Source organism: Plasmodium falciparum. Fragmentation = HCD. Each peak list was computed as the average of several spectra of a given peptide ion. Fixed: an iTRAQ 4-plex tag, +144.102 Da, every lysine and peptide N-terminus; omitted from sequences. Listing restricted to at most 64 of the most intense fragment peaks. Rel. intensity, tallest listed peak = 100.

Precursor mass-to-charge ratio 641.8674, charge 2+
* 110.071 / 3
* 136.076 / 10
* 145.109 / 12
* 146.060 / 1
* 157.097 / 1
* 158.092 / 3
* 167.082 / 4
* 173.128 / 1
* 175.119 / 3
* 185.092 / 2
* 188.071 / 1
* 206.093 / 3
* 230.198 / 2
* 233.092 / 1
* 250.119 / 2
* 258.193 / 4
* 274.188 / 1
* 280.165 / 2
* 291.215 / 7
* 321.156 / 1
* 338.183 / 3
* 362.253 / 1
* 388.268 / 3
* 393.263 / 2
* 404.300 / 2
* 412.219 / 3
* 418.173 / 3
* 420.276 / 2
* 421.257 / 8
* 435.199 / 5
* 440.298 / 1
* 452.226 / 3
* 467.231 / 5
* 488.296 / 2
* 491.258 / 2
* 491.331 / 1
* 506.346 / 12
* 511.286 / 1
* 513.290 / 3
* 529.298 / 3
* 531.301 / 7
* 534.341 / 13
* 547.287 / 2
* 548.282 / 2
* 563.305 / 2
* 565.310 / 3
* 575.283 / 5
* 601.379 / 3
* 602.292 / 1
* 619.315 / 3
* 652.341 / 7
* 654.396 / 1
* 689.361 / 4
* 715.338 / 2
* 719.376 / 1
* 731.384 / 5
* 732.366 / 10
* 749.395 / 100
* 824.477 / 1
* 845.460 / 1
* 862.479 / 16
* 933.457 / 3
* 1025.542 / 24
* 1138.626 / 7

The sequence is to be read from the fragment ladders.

The neutral mass is 1281.720 Da for the 2+ precursor at m/z 641.8674.

y series, read from the C-terminus, beginning at water plus a proton (19.018):
y1 175.119: +156.101 = R
y2 338.183: +163.064 = Y
y3 452.226: +114.043 = N
y4 565.310: +113.084 = L/I
y5 652.341: +87.031 = S
y6 749.395: +97.054 = P
y7 862.479: +113.084 = L/I
y8 1025.542: +163.063 = Y
Intact peptide (MH+) less the final y ion: 257.19 = L/I with the terminal +144.10

b ladder (N-terminus first), start = proton (1.007):
b1 258.193: +257.186 = L/I with the terminal +144.10
b2 421.257: +163.064 = Y
b3 534.341: +113.084 = L/I

The matched sequence, IYIPSINYR, has a theoretical mass of 1281.720 Da. Caveat: nothing in these steps tells L from I.

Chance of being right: 99%
Peak assignments: immonium Y (136.08), cleaved tag (145.11), int(PS-CO) (157.10), y1-NH3 (158.09), int(PS-H2O) (167.08), y1 (175.12), int(PS) (185.09), a1 (230.20), b1 (258.19), y2-NH3 (321.16), y2 (338.18), a2 (393.26), int(PSIN) (412.22), b2 (421.26), y3-NH3 (435.20), y3 (452.23), a3 (506.35), b3 (534.34), y4-NH3 (548.28), y4 (565.31), int(PSINY) (575.28), y5 (652.34), y6-H2O (731.38), y6-NH3 (732.37), y6 (749.40), y7-NH3 (845.46), y7 (862.48), y8 (1025.54)